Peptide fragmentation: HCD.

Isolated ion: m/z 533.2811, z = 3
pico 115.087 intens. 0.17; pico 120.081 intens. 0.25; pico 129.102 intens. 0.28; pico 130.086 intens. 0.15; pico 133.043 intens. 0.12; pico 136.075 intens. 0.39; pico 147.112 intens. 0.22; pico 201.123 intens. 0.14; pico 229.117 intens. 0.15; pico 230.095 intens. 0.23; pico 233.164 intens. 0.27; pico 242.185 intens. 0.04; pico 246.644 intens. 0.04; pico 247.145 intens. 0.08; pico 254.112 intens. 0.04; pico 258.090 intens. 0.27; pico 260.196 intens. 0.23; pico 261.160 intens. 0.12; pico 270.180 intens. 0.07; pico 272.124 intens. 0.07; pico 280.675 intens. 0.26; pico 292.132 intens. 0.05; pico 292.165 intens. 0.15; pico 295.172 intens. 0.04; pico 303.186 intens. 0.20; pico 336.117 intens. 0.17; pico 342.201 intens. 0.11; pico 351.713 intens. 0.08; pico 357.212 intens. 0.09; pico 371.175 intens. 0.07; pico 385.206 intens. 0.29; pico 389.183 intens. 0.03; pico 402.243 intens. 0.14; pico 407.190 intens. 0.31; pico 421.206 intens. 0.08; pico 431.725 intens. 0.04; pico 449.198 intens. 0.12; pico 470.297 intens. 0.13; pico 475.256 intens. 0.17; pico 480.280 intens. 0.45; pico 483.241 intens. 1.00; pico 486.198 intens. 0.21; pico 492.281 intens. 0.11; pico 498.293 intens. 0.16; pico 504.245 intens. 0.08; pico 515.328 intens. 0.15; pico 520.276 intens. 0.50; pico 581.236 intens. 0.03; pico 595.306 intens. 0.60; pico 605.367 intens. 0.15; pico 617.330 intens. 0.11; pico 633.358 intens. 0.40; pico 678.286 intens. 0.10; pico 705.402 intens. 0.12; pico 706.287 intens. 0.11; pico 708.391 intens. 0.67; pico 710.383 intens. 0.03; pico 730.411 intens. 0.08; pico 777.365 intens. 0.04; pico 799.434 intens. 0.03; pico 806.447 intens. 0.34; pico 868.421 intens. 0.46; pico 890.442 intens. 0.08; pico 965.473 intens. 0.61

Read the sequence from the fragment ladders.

The neutral mass of the precursor (m/z 533.2811, 3+) is 1596.821 Da.

y-ion ladder, read starting at the C-terminus, from H2O plus a proton (19.018):
y1 147.112: +128.094 = K
y2 260.196: +113.084 = L/I
y4 480.280: +220.084 = a gap consistent with G + Y
y5 595.306: +115.026 = D
y6 708.391: +113.085 = L/I
y7 868.421: +160.030 = C(+57.02)
y8 965.473: +97.052 = P
The whole peptide (MH+) lies 632.36 above the last y ion, matching a gap (residues unknown)

b series, N-terminal end first, starting from the mass of a proton (1.007):
b2 292.165: +291.158 = a gap consistent with K + Y
b3 407.190: +115.025 = D
b4 520.276: +113.086 = L/I
b5 633.358: +113.082 = L/I
b6 730.411: +97.053 = P
b7 890.442: +160.031 = C(+57.02)

What the steps support is <291.158>DLLPC[+57.0215]LD<220.084>LK; they leave the rest open. Mass does not tell L from I, so L stands for either.

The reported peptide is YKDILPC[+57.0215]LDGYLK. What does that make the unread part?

Gap 291.158 -> YK (291.158)
Gap 220.084 -> GY (220.085)
Total: 1596.822 Da calculated, 1596.821 Da from the precursor.

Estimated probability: 0.99
Annotated peaks: 129.102 [y1-H2O]; 130.086 [y1-NH3]; 133.043 [imm(C(cam))]; 136.075 [imm(Y)]; 147.112 [y1]; 201.123 [internal-DI-CO]; 229.117 [internal-DI]; 230.095 [internal-PC[+57.0215]-CO]; 242.185 [y2-H2O]; 258.090 [internal-PC[+57.0215]]; 260.196 [y2]; 292.165 [b2]; 336.117 [internal-DGY]; 342.201 [internal-DIL]; 357.212 [internal-KDI]; 371.175 [internal-LPC[+57.0215]]; 389.183 [b3-H2O]; 407.190 [b3]; 449.198 [internal-LDGY]; 470.297 [internal-KDIL]; 480.280 [y4]; 483.241 [y8++]; 486.198 [internal-PC[+57.0215]LD]; 492.281 [a4]; 520.276 [b4]; 595.306 [y5]; 605.367 [a5]; 633.358 [b5]; 706.287 [internal-PC[+57.0215]LDGY]; 708.391 [y6]; 730.411 [b6]; 868.421 [y7]; 890.442 [b7]; 965.473 [y8]